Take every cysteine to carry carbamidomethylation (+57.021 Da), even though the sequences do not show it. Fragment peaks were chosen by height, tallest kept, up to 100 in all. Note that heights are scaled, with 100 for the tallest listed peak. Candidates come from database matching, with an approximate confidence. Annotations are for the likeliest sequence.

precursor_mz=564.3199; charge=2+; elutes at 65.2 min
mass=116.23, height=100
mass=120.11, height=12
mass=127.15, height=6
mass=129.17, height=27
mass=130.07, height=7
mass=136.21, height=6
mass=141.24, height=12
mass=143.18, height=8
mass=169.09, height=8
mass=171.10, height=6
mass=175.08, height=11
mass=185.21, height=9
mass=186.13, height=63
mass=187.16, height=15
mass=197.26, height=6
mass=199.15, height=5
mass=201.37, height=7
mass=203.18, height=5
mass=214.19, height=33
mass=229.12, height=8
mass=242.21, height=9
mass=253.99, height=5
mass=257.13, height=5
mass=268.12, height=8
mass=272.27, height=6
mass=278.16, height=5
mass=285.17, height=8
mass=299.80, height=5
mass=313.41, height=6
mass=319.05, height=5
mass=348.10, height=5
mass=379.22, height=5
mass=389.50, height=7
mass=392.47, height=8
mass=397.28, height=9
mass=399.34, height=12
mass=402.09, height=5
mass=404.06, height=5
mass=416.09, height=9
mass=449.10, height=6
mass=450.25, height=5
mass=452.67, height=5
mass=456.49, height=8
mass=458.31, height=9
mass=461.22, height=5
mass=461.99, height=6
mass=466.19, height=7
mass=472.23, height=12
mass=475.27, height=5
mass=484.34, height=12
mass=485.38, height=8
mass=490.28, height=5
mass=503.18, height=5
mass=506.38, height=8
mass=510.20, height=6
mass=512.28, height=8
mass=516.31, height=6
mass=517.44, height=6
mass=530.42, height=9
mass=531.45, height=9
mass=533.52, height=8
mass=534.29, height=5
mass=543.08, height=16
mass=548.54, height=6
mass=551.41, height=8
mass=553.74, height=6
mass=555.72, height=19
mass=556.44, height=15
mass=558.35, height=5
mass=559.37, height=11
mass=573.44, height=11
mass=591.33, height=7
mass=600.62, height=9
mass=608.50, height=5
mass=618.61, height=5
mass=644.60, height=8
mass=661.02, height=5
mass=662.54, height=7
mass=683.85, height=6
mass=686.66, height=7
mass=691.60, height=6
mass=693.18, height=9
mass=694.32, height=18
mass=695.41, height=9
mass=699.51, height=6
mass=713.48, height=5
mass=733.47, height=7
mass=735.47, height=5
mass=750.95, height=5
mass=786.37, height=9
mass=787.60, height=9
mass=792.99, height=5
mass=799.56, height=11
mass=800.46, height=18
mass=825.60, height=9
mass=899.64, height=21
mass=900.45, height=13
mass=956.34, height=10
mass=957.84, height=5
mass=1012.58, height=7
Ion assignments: 116.23 is y1, 186.13 is a2, 197.26 is b2-NH3, 214.19 is b2, 229.12 is y2, 399.34 is b4-NH3, 416.09 is b4, 512.28 is b5-NH3, 555.72 is precursor-H2O^2+, 786.37 is b7, 899.64 is b8, 900.45 is b8 isotope, 1012.58 is b9
Rank 1: NVSDIKEILP
Estimated confidence: 0.95
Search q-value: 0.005; Stretches of unproven order: N1-V2, S3-D4, I5-E7

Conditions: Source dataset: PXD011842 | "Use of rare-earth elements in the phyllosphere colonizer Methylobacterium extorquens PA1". Sample origin: Methylorubrum extorquens PA1. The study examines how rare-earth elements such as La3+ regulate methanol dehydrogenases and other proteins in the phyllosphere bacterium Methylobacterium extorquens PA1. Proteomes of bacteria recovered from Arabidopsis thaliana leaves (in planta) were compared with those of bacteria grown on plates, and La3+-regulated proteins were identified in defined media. Conditions of this sample: strain: PA1; material: bacterial cells. Digestion enzyme: trypsin. Instrument and fragmentation method: Orbitrap Fusion, HCD. Fragment tolerance: 0.5 m/z.